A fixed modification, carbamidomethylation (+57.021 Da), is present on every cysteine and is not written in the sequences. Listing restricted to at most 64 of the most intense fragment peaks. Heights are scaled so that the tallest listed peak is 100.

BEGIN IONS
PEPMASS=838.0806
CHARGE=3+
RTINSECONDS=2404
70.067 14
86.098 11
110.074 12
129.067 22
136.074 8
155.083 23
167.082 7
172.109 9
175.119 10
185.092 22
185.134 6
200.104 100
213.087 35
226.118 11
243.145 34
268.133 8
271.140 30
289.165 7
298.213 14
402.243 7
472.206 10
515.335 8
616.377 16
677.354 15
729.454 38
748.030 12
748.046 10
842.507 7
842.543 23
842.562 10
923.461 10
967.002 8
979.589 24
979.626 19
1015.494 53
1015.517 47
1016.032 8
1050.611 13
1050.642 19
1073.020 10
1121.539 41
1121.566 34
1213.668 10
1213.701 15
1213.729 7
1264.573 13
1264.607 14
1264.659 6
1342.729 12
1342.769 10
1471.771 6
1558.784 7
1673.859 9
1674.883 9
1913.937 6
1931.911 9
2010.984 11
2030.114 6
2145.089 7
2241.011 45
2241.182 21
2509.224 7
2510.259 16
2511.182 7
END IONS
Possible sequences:
1. AGAAPDPSTADSEEYAHILTLLNR (prob. 0.99)
Theoretical neutral mass: 2511.2241 Da
Precursor mass error: -1.7 ppm
Bond coverage: 20 of 23
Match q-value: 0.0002
Source protein: Adenosylhomocysteinase (ahcY, A0ABM9H7V4)
Protein positions: 163-186
Organism: Streptomyces globisporus
Assigned peaks: {"b3": 200.10, "y18^2": 1015.52, "y6": 729.45, "int(PD)": 213.09, "y20^2": 1121.57, "a4": 243.15, "b4": 271.14, "y8": 979.59, "y7": 842.54, "b2": 129.07, "int(PS)": 185.09, "y9": 1050.64, "y5": 616.38, "y10": 1213.70, "immonium P": 70.07, "immonium H": 110.07, "y11": 1342.73, "immonium L/I": 86.10, "y19^2": 1073.02, "y1": 175.12, "y16^2": 923.46, "int(PSTAD)": 472.21, "y14": 1673.86, "a3": 172.11, "y17^2": 967.00, "immonium Y": 136.07, "y4": 515.34, "int(PS-H2O)": 167.08, "y3": 402.24, "y2": 289.17, "y12": 1471.77}

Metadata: Sample species: Streptomyces globisporus. Sample details: material: mycelium; setting: rhizosphere isolate of wild medicinal plants; medium: ISP-4 broth; time: 3 days growth; extract: intracellular proteins, tryptic digest. Digest: trypsin. What were the spectra measured on? TripleTOF 5600.